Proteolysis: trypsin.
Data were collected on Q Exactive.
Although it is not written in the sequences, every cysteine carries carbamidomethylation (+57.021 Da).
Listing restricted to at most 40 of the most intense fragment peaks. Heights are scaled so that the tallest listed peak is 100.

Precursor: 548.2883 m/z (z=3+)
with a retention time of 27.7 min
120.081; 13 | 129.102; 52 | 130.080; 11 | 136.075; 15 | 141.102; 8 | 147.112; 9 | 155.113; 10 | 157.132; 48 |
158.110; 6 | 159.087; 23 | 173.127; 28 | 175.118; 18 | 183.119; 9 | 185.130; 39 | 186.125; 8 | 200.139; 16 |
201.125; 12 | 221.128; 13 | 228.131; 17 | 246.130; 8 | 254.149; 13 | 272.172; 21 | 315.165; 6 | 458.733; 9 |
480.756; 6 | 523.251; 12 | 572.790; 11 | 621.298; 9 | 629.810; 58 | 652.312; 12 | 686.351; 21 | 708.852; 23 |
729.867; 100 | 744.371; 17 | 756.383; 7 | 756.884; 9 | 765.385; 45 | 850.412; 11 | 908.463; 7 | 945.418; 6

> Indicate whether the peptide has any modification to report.
No, there is none to report.

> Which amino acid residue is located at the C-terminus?
Arginine, written R.

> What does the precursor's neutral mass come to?
In daltons, 1641.843, from (m/z − 1.00728) × 3.

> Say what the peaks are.
729.867 -> y12++, 629.810 -> y10++, 157.132 -> a2, 765.385 -> y13++, 185.130 -> b2, 173.127 -> internal-SI-CO, 686.351 -> y11++, 175.118 -> y1, 254.149 -> b3-H2O, 523.251 -> y8++, 201.125 -> internal-SI, 572.790 -> y9++, 458.733 -> y7++, 621.298 -> y10-NH3++, 756.884 -> y13-H2O++ isotope, 756.383 -> y13-H2O++, 315.165 -> internal-SIN

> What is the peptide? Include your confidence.
LASINVENVEENRR
Match confidence: 0.99

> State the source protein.
Fructose-bisphosphate aldolase (GSMUA_279740.1, A0A804J9A2, Musa acuminata), residues 40 to 53; the same sequence is also encoded elsewhere (other genes: 5).